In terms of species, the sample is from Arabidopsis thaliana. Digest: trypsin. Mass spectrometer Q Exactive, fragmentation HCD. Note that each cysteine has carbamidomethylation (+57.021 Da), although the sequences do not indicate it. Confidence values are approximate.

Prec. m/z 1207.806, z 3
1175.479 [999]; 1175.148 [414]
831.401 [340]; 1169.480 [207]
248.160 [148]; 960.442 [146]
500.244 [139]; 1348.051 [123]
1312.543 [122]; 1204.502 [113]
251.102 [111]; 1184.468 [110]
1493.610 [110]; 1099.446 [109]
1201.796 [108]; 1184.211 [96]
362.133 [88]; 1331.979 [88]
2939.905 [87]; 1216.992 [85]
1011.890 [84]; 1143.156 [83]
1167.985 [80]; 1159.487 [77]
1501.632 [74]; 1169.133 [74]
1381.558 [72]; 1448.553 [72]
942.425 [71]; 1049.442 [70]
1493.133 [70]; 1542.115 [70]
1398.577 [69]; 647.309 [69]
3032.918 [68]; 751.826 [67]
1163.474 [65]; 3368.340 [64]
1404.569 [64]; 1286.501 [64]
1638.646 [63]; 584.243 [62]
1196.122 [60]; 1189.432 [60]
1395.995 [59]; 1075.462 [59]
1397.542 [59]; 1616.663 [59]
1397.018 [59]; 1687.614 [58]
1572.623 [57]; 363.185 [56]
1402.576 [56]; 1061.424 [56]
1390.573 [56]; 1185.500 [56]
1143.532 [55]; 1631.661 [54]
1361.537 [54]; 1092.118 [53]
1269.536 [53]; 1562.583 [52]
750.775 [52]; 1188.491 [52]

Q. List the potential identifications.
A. YSECSTTASSDGKQEFEDVS(ph)EEDEPSFHDTK (99%)

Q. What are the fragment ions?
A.
mz,ion
248.160,y2
363.185,y3
500.244,y4
647.309,y5
831.401,y7
960.442,y8
1075.462,y9
1204.502,y10
750.775,y12++
1188.491,y19++
1216.992,y20++
1361.537,y23++
251.102,b2
1189.432,b11
1631.661,b15
1011.890,b18++
1061.424,b19++
1395.995,b24++
1687.614,b29++
942.425,y8-H2O
1402.576,y12-H3PO4
1501.632,y13-H3PO4
1616.663,y14-H3PO4
1167.985,y20-H3PO4++
1312.543,y23-H3PO4++
1348.051,y24-H3PO4++
1398.577,y25-H3PO4++
1572.623,y28-H3PO4++
362.133,b3-H2O
1638.646,b29-H3PO4++
1175.148,precursor-H3PO4+++
1201.796,precursor-H2O+++
584.243,int PSFHD
1175.479,precursor-H3PO4+++ M+1